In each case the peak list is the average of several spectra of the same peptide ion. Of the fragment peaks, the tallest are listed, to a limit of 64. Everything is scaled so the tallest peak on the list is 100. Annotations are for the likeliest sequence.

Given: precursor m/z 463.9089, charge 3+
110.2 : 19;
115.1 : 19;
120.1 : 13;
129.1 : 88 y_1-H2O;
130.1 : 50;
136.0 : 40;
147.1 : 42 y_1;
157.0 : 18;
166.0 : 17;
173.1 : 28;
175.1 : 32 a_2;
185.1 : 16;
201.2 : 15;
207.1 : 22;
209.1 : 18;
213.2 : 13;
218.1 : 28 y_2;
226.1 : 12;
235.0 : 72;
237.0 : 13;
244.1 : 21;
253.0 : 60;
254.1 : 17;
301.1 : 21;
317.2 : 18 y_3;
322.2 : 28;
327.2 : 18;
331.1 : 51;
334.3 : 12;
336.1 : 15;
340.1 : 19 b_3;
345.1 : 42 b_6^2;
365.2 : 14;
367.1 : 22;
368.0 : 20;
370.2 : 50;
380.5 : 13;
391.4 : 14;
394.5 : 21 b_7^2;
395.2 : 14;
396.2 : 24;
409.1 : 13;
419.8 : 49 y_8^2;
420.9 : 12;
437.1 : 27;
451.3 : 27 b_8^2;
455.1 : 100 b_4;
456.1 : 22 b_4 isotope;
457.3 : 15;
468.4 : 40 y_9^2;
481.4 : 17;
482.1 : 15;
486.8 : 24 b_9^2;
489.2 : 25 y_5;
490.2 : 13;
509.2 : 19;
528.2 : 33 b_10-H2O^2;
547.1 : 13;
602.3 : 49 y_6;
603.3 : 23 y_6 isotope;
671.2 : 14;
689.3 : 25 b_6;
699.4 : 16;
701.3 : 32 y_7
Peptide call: SDHDPHVIATVAK, very strong, 99%
Mods: none
Molecular formula: C60H96N18O20
Intensity explained: 43%
Bonds covered: 10 of 12
Residues whose order the peaks leave open: S1-H3

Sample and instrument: Species: Zea mays. MS2 fragmentation method: HCD. Fragment tolerance: 0.5 m/z.